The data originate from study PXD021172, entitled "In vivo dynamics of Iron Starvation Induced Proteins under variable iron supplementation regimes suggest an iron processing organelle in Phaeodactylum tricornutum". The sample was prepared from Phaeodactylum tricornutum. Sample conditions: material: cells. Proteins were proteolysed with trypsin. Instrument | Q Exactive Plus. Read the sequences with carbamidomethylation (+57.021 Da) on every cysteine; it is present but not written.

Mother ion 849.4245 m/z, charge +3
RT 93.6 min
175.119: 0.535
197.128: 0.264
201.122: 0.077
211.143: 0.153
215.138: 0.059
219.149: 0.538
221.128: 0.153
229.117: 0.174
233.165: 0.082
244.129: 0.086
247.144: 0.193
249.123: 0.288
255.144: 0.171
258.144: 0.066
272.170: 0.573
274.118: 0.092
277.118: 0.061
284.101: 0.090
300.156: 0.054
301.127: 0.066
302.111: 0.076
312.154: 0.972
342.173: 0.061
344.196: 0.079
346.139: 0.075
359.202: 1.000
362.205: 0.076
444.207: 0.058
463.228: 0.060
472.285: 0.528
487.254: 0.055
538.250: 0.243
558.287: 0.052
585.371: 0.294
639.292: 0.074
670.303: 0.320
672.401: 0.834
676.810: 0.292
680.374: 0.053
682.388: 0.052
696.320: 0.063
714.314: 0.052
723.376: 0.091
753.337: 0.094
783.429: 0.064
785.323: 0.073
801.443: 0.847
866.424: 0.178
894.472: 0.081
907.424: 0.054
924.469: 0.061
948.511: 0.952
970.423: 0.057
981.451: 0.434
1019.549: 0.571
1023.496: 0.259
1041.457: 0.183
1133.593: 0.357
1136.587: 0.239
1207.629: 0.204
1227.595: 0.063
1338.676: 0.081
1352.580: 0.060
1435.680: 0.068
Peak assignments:
175.119	y1 +R
272.170	y2 +P
359.202	y3 +S
472.285	y4 +L
585.371	y5 +L
672.401	y6 +S
801.443	y7 +E
948.511	y8 +F
1019.549	y9 +A
1133.593	y10 +N
247.144	b2 +FV
344.196	b3 +P
558.287	b5 +VD
1227.595	b12
255.144	y2-NH3
342.173	y3-NH3
783.429	y7-H2O
219.149	a2
197.128	int. VP
201.122	int. SL
229.117	int. LD
249.123	int. FE-CO
274.118	int. DW-CO
277.118	int. FE
301.127	int. WN
302.111	int. DW
312.154	int. PVD
538.250	int. PVDPE
639.292	int. PVDPET
Hits:
#1 FVPVDPETGGLDWNAFESLLSPR, secure, 99%
Modifications: none; Molecular formula: C117H172N28O36; Bonds covered: 14 of 22; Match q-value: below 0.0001; Protein match: cysteine desulfurase (PTTT1_LOCUS52716, A0A8J9X7E9); Residues: 212-234; Organism: Phaeodactylum tricornutum; Measured neutral mass: 2545.252 Da